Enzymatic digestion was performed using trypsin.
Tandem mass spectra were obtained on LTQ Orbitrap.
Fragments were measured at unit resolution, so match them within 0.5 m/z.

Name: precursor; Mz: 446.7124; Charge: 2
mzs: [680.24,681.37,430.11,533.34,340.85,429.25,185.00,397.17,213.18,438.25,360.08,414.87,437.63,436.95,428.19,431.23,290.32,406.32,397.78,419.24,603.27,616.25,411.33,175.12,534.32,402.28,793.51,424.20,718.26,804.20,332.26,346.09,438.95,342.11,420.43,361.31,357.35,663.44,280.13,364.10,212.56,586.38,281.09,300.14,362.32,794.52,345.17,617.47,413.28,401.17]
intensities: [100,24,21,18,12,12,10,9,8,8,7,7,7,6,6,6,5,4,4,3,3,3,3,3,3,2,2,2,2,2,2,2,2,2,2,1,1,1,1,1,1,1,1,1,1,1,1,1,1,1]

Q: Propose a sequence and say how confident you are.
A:
#1 VIM[Oxidation]NEDR	very strong

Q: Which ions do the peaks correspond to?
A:
175.12: y1
213.18: b2
340.85: y5++
360.08: b3
397.17: y6++
419.24: y3
533.34: y4
534.32: y4 isotope
603.27: b5
680.24: y5
681.37: y5 isotope
718.26: b6